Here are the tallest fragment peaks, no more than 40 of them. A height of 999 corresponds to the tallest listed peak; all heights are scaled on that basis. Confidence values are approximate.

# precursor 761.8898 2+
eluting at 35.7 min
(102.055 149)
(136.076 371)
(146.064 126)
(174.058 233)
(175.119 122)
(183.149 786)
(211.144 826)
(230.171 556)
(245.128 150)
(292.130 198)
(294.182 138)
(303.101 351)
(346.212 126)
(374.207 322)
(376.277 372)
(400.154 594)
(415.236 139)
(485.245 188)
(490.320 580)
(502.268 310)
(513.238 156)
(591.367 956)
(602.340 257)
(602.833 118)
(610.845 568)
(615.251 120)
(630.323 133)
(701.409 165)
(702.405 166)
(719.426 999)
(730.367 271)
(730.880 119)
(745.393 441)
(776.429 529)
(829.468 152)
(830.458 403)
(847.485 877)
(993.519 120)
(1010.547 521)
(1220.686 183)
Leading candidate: (ac)-MEPLYQQTNK(tmt)
Chance of being right: 99%
Next best: none found
Formula: C64[13C]4H108N15[15N]O21S
Monoisotopic mass: 1521.7700 Da
Cleavages seen: 9 of 9
From protein: Golgi SNAP receptor complex member 2 (Gosr2, O35166)
Protein positions: 1-10
Organism: Mus musculus
Precursor neutral mass: 1521.765 Da
Matched peaks: immonium E at 102.055, immonium Y at 136.076, a1 at 146.064, b1 at 174.058, int. PL-CO at 183.149, int. PL at 211.144, tag ion at 230.171, int. YQ at 292.130, b2 at 303.101, int. PLY at 374.207, y1 at 376.277, b3 at 400.154, y5-H2O 2+ at 415.236, a4 at 485.245, y2 at 490.320, int. PLYQ at 502.268, b4 at 513.238, y3 at 591.367, y8 2+ at 610.845, int. PLYQQ at 630.323, y4-H2O at 701.409, y4-NH3 at 702.405, y4 at 719.426, y5-H2O at 829.468, y5-NH3 at 830.458, y5 at 847.485, y6-NH3 at 993.519, y6 at 1010.547, y8 at 1220.686

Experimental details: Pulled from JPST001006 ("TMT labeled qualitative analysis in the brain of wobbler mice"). Biological source: Mus musculus. Sample conditions: material: brain; tmt mix: wobbler and wild type; fraction: 5. Proteolytic enzyme: trypsin. Analysis was carried out on Q Exactive.